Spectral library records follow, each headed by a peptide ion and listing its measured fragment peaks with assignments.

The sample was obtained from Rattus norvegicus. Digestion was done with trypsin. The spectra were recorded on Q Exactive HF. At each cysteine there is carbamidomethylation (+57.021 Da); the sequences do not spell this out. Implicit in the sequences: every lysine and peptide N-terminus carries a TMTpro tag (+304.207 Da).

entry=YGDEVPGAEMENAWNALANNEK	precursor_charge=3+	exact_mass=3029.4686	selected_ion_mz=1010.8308
(110.071,2)
(138.055,3)
(159.092,8) W immonium
(186.087,3) internal NA
(204.087,2)
(226.119,4) internal PGA
(230.170,3)
(284.124,2)
(301.130,2) internal WN
(305.214,4) tag ion
(323.225,2)
(355.161,12) internal PGAE
(372.167,5) internal NAW
(388.289,3)
(451.320,15) y1
(468.278,4) b1
(486.202,3) internal PGAEM
(580.363,8) y2
(615.245,8) internal PGAEME
(640.326,9) b3
(694.406,12) y3
(712.260,2)
(729.288,7)
(741.375,4) a4
(769.369,33) b4
(791.421,5) y4-NH3
(800.324,14)
(808.448,22) y4
(840.442,12) a5
(848.469,3)
(850.424,2) b5-H2O
(862.458,6) y5-NH3
(867.434,3)
(868.437,100) b5
(879.485,30) y5
(890.455,2)
(975.545,3) y6-NH3
(992.570,15) y6
(1022.512,4) b7
(1046.581,3) y7-NH3
(1063.607,9) y7
(1093.549,10) b8
(1100.448,3)
(1100.554,6)
(1154.456,3)
(1160.623,5) y8-NH3
(1171.482,6)
(1177.649,10) y8
(1186.602,2)
(1214.598,8)
(1222.592,15) b9
(1281.657,2)
(1299.689,2)
(1327.681,3)
(1346.704,3) y9-NH3
(1353.631,5) b10
(1363.731,4) y9
(1482.673,5) b11
(1596.720,4) b12
(1649.743,3) b13-H2O
(1667.754,34) b13
(1853.833,3) b14
(2020.064,2)
(2038.914,9) b16
Estimated confidence: near certain, 99%

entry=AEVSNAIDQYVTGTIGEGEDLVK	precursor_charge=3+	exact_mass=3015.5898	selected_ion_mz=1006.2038
(136.076,10) Y immonium
(201.123,3) internal VT
(229.118,2) internal EV
(230.170,3)
(242.113,3)
(244.093,8) internal DQ
(263.135,3)
(300.155,2) internal AID
(302.098,2) internal GED
(305.214,3) tag ion
(341.182,2)
(357.178,6) internal IDQ
(362.134,2)
(364.187,2) internal YVT
(376.251,3) b1
(407.156,5) internal DQY
(451.320,50) y1
(505.294,9) b2
(550.388,25) y2
(601.246,2)
(604.363,21) b3
(663.473,14) y3
(673.384,5) b4-H2O
(691.394,10) b4
(778.499,15) y4
(787.427,11) b5-H2O
(805.437,25) b5
(831.561,3)
(848.479,4) a6
(875.472,2)
(876.474,100) b6
(907.542,6) y5
(944.537,5)
(961.564,3) a7
(964.563,24) y6
(972.533,3) b7-NH3
(989.559,62) b7
(1075.597,2) y7-H2O
(1087.561,4) b8-NH3
(1093.607,8) y7
(1104.586,37) b8
(1121.612,5)
(1132.617,4) y8-H2O
(1150.627,48) y8
(1204.649,3) a9
(1215.621,4) b9-NH3
(1232.644,33) b9
(1263.712,8) y9
(1349.696,2)
(1364.760,3) y10
(1367.714,5) a10
(1377.689,6) b10-H2O
(1395.707,57) b10
(1403.770,2) y11-H2O
(1421.781,8) y11
(1494.776,13) b11
(1504.818,4) y12-H2O
(1522.828,9) y12
(1577.805,3) b12-H2O
(1595.823,9) b12
(1621.897,3) y13
(1735.880,3) b14-H2O
(1947.202,4)
(2011.191,3)
Estimated confidence: near certain, 99%

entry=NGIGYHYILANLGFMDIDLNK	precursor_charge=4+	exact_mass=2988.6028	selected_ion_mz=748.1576
(110.071,5) H immonium
(120.081,55) F immonium
(177.102,4)
(201.123,14) internal DI-CO
(229.118,7) internal DI
(230.170,5)
(247.075,7) internal MD
(251.121,3)
(305.215,10) tag ion
(323.225,4)
(344.145,5) internal DID
(388.289,10)
(394.143,5) internal FMD
(440.283,3)
(451.320,34) y1
(475.186,4) internal MDID
(548.337,8) y2-NH3
(565.363,55) y2
(576.332,4)
(661.418,4) y3-NH3
(678.448,20) y3
(776.449,7) y4-NH3
(793.475,34) y4
(823.458,3)
(906.004,6)
(906.565,4) y5
(918.514,4) a6
(929.482,3) b6-NH3
(938.506,3)
(946.507,10) b6
(1021.587,5) y6
(1081.576,13) a7
(1092.545,5) b7-NH3
(1109.570,27) b7
(1194.658,11) a8
(1205.630,5) b8-NH3
(1222.655,35) b8
(1307.744,5) a9
(1318.715,5) b9-NH3
(1335.740,32) b9
(1378.782,4) a10
(1389.750,7) b10-NH3
(1406.777,41) b10
(1475.798,5)
(1492.826,8) a11
(1495.815,6)
(1503.796,9) b11-NH3
(1520.818,88) b11
(1549.921,4)
(1577.840,3)
(1605.908,9) a12
(1616.884,11) b12-NH3
(1633.903,34) b12
(1662.929,6) a13
(1673.898,24) b13-NH3
(1690.924,100) b13
(1792.974,6)
(1820.965,9) b14-NH3
(1837.993,28) b14
(1969.032,4) b15
(2067.036,9) b16-NH3
(2084.059,24) b16
(2312.169,4) b18
(2713.488,7)
Estimated confidence: near certain, 99%

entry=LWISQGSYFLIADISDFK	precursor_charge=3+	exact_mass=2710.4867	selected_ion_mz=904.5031
(120.081,50) F immonium
(136.076,63) Y immonium
(199.180,5)
(201.123,6) internal IS
(216.098,7) internal SQ
(230.170,9)
(233.165,5) internal FL-CO
(261.160,7) internal FL
(283.145,5) internal YF-CO
(300.156,8) internal IAD
(305.214,11) tag ion
(311.139,6) internal YF
(342.141,8)
(348.257,9)
(369.225,5)
(388.288,6)
(404.283,5)
(418.298,23) b1
(451.320,60) y1
(522.357,11)
(548.374,8)
(598.388,48) y2
(604.377,31) b2
(653.398,5)
(675.398,6)
(690.411,7)
(713.415,34) y3
(717.462,84) b3
(754.445,6)
(777.451,13)
(786.484,17) b4-H2O
(791.481,7)
(791.536,6)
(800.447,83) y4
(804.447,6)
(804.493,5) b4
(804.502,23)
(910.490,8)
(913.534,27) y5
(921.488,11)
(932.553,26) b5
(946.517,5)
(971.560,5) b6-H2O
(986.508,5)
(989.574,49) b6
(1022.574,22)
(1028.559,30) y6
(1034.571,8)
(1048.612,9) a7
(1058.596,100) b7-H2O
(1076.607,54) b7
(1099.596,38) y7
(1193.665,11)
(1212.680,20) y8
(1221.659,61) b8-H2O
(1239.671,50) b8
(1276.677,6)
(1287.690,5)
(1358.747,5) a9
(1368.726,7) b9-H2O
(1386.739,47) b9
(1400.770,5)
(1499.823,19) b10
(1809.018,6)
Estimated confidence: near certain, 99%

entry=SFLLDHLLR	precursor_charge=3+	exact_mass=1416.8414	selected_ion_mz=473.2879
(110.071,46) H immonium
(116.070,4)
(120.081,49) F immonium
(136.076,9)
(143.118,5)
(158.092,5) y1-NH3
(166.086,6)
(169.133,19)
(171.113,4)
(175.119,39) y1
(186.087,3)
(197.128,29)
(199.180,5)
(217.137,6)
(223.155,5) internal HL-CO
(225.098,4) internal DH-CO
(245.132,5)
(251.150,9) internal HL
(253.093,14) internal DH
(286.150,4)
(288.203,17) y2
(303.178,7)
(305.214,6) tag ion
(339.235,7)
(344.200,4)
(360.192,13)
(366.177,15) internal LDH
(374.236,6)
(392.246,43) b1
(401.287,32) y3
(416.262,17)
(418.298,4)
(440.283,10)
(451.319,5)
(479.261,7) internal LLDH
(511.320,21) a2
(515.330,16)
(521.305,9) b2-H2O
(529.280,5)
(538.313,4)
(538.346,100) y4
(539.315,94) b2
(592.345,3)
(597.336,3)
(618.336,4)
(624.404,15) a3
(635.361,4) y5-H2O
(636.344,5) y5-NH3
(644.372,11)
(645.375,20)
(652.399,51) b3
(653.371,64) y5
(731.383,3)
(748.445,4) y6-H2O
(756.406,4)
(765.482,6) b4
(766.456,48) y6
(773.414,4)
(774.420,11)
(859.419,4)
(879.541,11) y7
(880.507,19) b5
(1026.609,11) y8
(1113.641,7)
Estimated confidence: near certain, 99%

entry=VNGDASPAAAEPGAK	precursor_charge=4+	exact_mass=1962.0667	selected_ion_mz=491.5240
(110.071,15)
(115.087,3) internal AA-CO
(136.076,3)
(141.102,10) internal PA-CO
(143.082,4) internal AA
(155.081,10) internal PG
(159.076,3) internal AS
(169.097,18) internal PA
(188.647,5)
(200.117,6)
(201.087,3) internal AE
(209.092,3)
(226.119,3) internal PGA
(230.170,8)
(233.180,3)
(240.134,22) internal PAA
(248.194,7)
(256.130,5) internal ASP
(283.177,4)
(304.230,6)
(305.214,54) tag ion
(311.171,10) internal PAAA
(323.225,17)
(327.166,3) internal ASPA
(376.288,3) a1
(388.288,3)
(398.203,3)
(404.283,23) b1
(412.219,3)
(420.242,4)
(440.214,12) internal PAAAE
(440.283,3)
(451.320,43) y1
(463.299,100)
(518.326,11) b2
(520.305,3)
(521.309,5)
(522.357,17) y2
(575.348,12) b3
(579.379,38) y3
(594.288,3)
(673.348,5) b4-NH3
(676.431,65) y4
(690.374,55) b4
(708.372,3)
(761.411,27) b5
(772.484,3)
(787.464,4) y5-H2O
(805.474,3) y5
(820.449,4) a6
(830.432,29) b6-H2O
(848.443,35) b6
(899.490,6)
(927.484,7) b7-H2O
(981.580,93)
(998.521,5) b8-H2O
(1016.532,5) b8
(1069.562,3) b9-H2O
(1082.649,4)
(1113.586,3)
(1242.648,5)
(1404.865,5)
(1489.956,5)
(1517.948,4)
Estimated confidence: near certain, 99%